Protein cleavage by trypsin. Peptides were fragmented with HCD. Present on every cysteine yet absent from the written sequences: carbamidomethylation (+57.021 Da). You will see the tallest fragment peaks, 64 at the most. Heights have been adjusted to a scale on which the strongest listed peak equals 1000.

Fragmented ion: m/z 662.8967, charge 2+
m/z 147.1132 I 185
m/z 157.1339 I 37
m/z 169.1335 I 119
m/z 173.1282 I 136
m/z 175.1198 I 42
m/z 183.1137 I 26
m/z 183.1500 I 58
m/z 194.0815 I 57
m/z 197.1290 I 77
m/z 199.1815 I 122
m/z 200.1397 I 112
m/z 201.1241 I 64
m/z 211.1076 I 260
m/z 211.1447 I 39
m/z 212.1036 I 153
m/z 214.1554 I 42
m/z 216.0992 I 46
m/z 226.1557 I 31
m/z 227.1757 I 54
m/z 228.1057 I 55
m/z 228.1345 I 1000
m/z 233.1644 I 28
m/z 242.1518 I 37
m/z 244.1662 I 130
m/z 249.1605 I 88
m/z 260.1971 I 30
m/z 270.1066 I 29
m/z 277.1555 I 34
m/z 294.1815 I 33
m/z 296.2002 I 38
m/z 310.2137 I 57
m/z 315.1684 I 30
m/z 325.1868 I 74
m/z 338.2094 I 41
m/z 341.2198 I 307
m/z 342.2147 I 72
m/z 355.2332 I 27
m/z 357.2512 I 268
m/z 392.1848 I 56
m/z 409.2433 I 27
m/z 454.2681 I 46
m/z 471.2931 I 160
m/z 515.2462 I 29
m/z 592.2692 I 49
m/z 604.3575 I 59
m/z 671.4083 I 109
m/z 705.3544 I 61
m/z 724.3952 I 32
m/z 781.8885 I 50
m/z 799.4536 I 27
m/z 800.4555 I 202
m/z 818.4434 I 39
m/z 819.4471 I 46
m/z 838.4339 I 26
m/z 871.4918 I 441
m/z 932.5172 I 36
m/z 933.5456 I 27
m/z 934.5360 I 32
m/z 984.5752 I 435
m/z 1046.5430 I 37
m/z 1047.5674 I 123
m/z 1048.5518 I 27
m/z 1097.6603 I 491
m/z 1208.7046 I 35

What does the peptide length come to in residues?
12 residues long.

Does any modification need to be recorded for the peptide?
Nope.

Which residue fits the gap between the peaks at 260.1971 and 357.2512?
Observed difference: 97.0541. Matching residue: proline (P). Residue mass: 97.0528.

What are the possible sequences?
1. VQLLAESINPIK (very strong, 99%)

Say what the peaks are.
mz,ion
147.1132,y1
260.1971,y2
357.2512,y3
471.2931,y4
671.4083,y6
800.4555,y7
871.4918,y8
984.5752,y9
1097.6603,y10
228.1345,b2
341.2198,b3
454.2681,y4-NH3
604.3575,y11-H2O++
211.1076,b2-NH3
724.3952,b7-NH3
200.1397,a2
173.1282,internal SI-CO
183.1137,internal SI-H2O
183.1500,internal PI-CO
199.1815,internal LL-CO
201.1241,internal SI
211.1447,internal PI
212.1036,internal NP
214.1554,internal QL-CO
227.1757,internal LL
242.1518,internal QL
315.1684,internal SIN
325.1868,internal INP
355.2332,internal QLL

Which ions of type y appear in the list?
y1, y2, y3, y4, y6, y7, y8, y9 and y10.

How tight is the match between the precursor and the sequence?
The computed m/z is 662.8954; the error is therefore +2.0 ppm.

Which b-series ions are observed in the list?
b2 and b3.

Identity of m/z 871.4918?
Identity of m/z 871.4918: y8 - the last 8 residues (AESINPIK), charge 1+.